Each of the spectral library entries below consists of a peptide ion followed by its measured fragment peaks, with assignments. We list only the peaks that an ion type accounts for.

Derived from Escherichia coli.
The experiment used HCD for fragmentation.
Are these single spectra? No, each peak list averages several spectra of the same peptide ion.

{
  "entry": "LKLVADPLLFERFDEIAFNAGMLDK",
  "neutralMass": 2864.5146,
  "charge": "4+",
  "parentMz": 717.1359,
  "peak_list": [[242.188, 31, "b2"], [243.111, 11, "int. NAG"], [244.132, 19, "y2-H2O"], [262.144, 26, "y2"], [355.274, 17, "b3"], [375.228, 33, "y3"], [454.343, 12, "b4"], [506.272, 14, "y4"], [525.381, 14, "b5"], [563.290, 78, "y5"], [622.398, 13, "b6-H2O"], [634.326, 74, "y6"], [640.408, 49, "b6"], [731.342, 23, "y7-NH3"], [737.463, 11, "b7"], [748.371, 100, "y7"], [829.476, 17, "b14(2+)"], [850.548, 40, "b8"], [893.997, 98, "b15(2+)"], [895.440, 82, "y8"], [943.461, 10, "y16-NH3(2+)"], [949.453, 13, "y9-NH3"], [950.544, 36, "b16(2+)"], [951.963, 29, "y16(2+)"], [963.633, 12, "b9"], [966.478, 48, "y9"], [986.059, 37, "b17(2+)"], [1180.648, 13, "b21(2+)"]]
}
Estimated probability: 99%

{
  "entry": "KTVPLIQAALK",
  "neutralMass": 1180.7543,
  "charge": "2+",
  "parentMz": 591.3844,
  "peak_list": [[84.045, 16, "imm Q-NH3"], [84.081, 72, "imm K-NH3"], [86.097, 100, "imm L/I"], [101.072, 16, "imm Q"], [101.108, 9, "a1"], [129.103, 80, "y1-H2O"], [130.087, 10, "y1-NH3"], [147.113, 20, "y1"], [212.140, 5, "b2-H2O"], [213.123, 3, "b2-NH3"], [230.150, 7, "b2"], [260.197, 5, "y2"], [301.223, 2, "a3"], [311.208, 6, "b3-H2O"], [324.228, 3, "int. PLI"], [329.219, 11, "b3"], [331.233, 2, "y3"], [402.271, 4, "y4"], [427.280, 9, "y8(2+)"], [452.287, 5, "int. PLIQ"], [523.325, 4, "int. PLIQA"], [530.331, 5, "y5"], [594.364, 8, "int. PLIQAA"], [643.417, 4, "y6"], [853.553, 55, "y8"], [952.623, 10, "y9"], [1053.672, 9, "y10"]]
}
Estimated probability: 99%

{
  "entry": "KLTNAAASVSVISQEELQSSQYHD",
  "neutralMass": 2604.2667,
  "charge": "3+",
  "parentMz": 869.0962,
  "peak_list": [[136.076, 100, "imm Y"], [271.103, 27, "y2"], [345.138, 18, "int. SQE"], [434.169, 22, "y3"], [457.274, 32, "b4"], [463.265, 22, "b10-H2O(2+)"], [472.266, 23, "b10(2+)"], [512.792, 39, "b11-H2O(2+)"], [621.874, 20, "b13(2+)"], [649.259, 38, "y5"], [670.386, 23, "b7"], [673.269, 17, "y11-H2O(2+)"], [736.289, 88, "y6"], [847.331, 32, "y7-NH3"], [856.481, 23, "b9"], [864.363, 28, "y7"], [925.506, 30, "b10-H2O"], [977.431, 34, "y8"], [1042.581, 69, "b11"], [1066.493, 53, "y20-NH3(2+)"], [1106.454, 30, "y9"], [1155.653, 26, "b12"], [1217.496, 27, "y10-H2O"], [1235.513, 27, "y10"], [1450.593, 22, "y12"]]
}
Estimated probability: 99%

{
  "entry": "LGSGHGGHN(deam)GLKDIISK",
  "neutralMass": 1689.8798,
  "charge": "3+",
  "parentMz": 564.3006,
  "peak_list": [[129.103, 100, "y1-H2O"], [130.087, 33, "y1-NH3"], [143.119, 18, "a2"], [147.114, 50, "y1"], [171.114, 40, "b2"], [201.125, 7, "int. IS"], [216.136, 24, "y2-H2O"], [234.147, 92, "y2"], [347.231, 16, "y3"], [352.170, 14, "b8(2+)"], [409.684, 27, "b9(2+)"], [424.233, 12, "a5"], [437.277, 47, "y8(2+)"], [452.228, 17, "b5"], [460.317, 20, "y4"], [478.591, 11, "y14(3+)"], [494.794, 30, "y9(2+)"], [507.603, 29, "y15(3+)"], [526.610, 60, "y16(3+)"], [558.300, 76, "precursor-H2O(3+)"], [575.345, 18, "y5"], [607.294, 24, "b13-H2O(2+)"], [611.337, 12, "y12-H2O(2+)"], [616.299, 37, "b13(2+)"], [620.342, 37, "y12(2+)"], [663.838, 16, "b14-H2O(2+)"], [672.841, 37, "b14(2+)"], [675.336, 10, "a8"], [688.872, 19, "y13(2+)"], [703.328, 21, "b8"], [703.444, 15, "y6"], [717.382, 18, "y14(2+)"], [729.383, 20, "b15(2+)"], [751.894, 11, "y15-H2O(2+)"], [760.900, 32, "y15(2+)"], [772.899, 12, "b16(2+)"], [780.403, 31, "y16-H2O(2+)"], [789.411, 81, "y16(2+)"], [818.361, 21, "b9"], [873.547, 35, "y8"], [988.577, 21, "y9"]]
}
Estimated probability: 99%